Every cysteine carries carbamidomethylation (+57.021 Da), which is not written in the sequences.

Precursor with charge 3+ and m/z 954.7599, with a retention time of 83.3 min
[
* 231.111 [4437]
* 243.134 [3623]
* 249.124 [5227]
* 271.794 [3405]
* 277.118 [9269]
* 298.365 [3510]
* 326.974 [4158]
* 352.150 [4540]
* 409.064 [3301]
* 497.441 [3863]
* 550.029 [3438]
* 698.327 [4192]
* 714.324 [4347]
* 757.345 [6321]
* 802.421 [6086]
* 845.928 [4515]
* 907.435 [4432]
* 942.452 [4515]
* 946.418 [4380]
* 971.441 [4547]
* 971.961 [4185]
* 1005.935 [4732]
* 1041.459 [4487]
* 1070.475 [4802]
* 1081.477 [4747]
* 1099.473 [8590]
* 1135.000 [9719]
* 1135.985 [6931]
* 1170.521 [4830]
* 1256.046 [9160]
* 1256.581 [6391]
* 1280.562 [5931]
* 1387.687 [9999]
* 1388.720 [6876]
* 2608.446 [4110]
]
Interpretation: EHYGLDNNGVAQKPEETQEELEFEG (0.90)
Monoisotopic mass: 2861.2628 Da; Mass error: -1.7 ppm; Share of listed intensity explained: 28%; Cleavages seen: 6 of 24; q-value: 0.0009; Stretches of unproven order: E1-V10, Q12-E16, T17-E19, L21-E22, F23-G25
Ions assigned: y3 (352.150), y9 (1081.477), b10 (1099.473), b11 (1170.521), b19^2+ (1070.475), b20^2+ (1135.000), b22^2+ (1256.046), b12-18 (1280.562)

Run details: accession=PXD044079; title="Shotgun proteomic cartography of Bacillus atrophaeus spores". Origin (species): Bacillus atrophaeus ATCC 9372. Sample details: strain: ATCC 9372; material: spores; extract: SDS-PAGE single band, trypsin digest. Protein cleavage by trypsin. Instrument of acquisition: Q Exactive HF.